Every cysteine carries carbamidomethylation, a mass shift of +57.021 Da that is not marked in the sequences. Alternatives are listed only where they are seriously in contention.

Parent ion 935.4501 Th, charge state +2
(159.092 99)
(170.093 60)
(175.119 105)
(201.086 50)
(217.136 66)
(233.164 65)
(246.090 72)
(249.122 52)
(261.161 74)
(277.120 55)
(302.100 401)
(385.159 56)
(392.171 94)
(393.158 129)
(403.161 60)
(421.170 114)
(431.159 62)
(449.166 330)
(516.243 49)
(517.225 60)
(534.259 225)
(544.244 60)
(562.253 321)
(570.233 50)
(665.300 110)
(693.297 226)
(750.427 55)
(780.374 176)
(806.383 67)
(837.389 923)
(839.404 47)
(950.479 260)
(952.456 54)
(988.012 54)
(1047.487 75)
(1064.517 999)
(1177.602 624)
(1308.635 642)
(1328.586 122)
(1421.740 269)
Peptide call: N(+0.98)GEFLMINIGSTSIGCR (prob. 98%)
Chemical formula: C78H128N22O27S2
Calculated monoisotopic mass: 1868.8761 Da
Mass error: +5.1 ppm
Peak labels:
(159.092 99) "n/a"
(170.093 60) "n/a"
(175.119 105) "y1"
(201.086 50) "n/a"
(217.136 66) "n/a"
(233.164 65) "int FL-CO"
(246.090 72) "n/a"
(249.122 52) "int EF-CO"
(261.161 74) "int FL"
(277.120 55) "int EF"
(302.100 401) "b3"
(385.159 56) "n/a"
(392.171 94) "y3"
(393.158 129) "n/a"
(403.161 60) "n/a"
(421.170 114) "a4"
(431.159 62) "b4-H2O"
(449.166 330) "b4"
(516.243 49) "n/a"
(517.225 60) "n/a"
(534.259 225) "a5"
(544.244 60) "b5-H2O"
(562.253 321) "b5"
(570.233 50) "n/a"
(665.300 110) "a6"
(693.297 226) "b6"
(750.427 55) "n/a"
(780.374 176) "y7"
(806.383 67) "b7"
(837.389 923) "y8"
(839.404 47) "n/a"
(950.479 260) "y9"
(952.456 54) "n/a"
(988.012 54) "n/a"
(1047.487 75) "y10-NH3"
(1064.517 999) "y10"
(1177.602 624) "y11"
(1308.635 642) "y12"
(1328.586 122) "n/a"
(1421.740 269) "y13"

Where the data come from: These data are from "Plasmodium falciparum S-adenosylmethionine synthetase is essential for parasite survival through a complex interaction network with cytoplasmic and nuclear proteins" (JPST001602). Sample conditions: organism: Plasmodium falciparum; strain: NF54; extract: streptavidin pull-down of biotinylated proteins; method: nanoLC-MS/MS Orbitrap Exploris 480 DDA positive mode. Peptides were generated by digestion with trypsin. Fragmentation method: HCD.